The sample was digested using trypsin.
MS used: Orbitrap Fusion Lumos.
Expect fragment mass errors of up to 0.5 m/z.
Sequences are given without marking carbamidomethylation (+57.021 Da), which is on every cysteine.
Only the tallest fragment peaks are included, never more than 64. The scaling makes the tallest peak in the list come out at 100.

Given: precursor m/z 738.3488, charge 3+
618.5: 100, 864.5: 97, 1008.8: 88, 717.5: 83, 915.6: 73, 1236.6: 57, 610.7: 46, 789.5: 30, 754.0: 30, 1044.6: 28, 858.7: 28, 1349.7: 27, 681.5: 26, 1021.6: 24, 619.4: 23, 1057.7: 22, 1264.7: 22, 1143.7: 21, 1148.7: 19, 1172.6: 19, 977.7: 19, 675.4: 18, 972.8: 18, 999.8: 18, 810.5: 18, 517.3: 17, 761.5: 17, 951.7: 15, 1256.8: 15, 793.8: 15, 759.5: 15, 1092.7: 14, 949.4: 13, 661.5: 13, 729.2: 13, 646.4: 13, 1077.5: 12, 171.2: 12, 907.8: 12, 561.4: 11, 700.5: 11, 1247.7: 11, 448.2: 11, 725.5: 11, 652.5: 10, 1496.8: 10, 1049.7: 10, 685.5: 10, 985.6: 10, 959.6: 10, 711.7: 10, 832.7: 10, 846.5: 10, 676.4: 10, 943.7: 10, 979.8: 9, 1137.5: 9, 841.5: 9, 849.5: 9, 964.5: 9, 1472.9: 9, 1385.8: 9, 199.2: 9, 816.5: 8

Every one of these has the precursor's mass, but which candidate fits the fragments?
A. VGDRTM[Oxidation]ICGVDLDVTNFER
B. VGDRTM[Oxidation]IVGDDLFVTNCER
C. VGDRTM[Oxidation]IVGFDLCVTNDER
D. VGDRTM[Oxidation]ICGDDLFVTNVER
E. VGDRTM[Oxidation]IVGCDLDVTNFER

Option D. Number of matched b and y ions: 6 for A, 3 for B, 5 for C, 16 for D and 4 for E.

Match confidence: firm
Ions assigned: y4+ 517.3, b10++ 561.4, y5+ 618.5, y5+ isotope 619.4, b12++ 675.4, y6+ 717.5, a7+ 761.5, b7+ 789.5, y7-H2O+ 846.5, y7+ 864.5, b8+ 949.4, y8-H2O+ 959.6, y8+ 977.7, y18++ 1057.7, y9+ 1092.7, b11+ 1236.6, y11-NH3+ 1247.7, y11+ 1264.7, b12+ 1349.7, b13+ 1496.8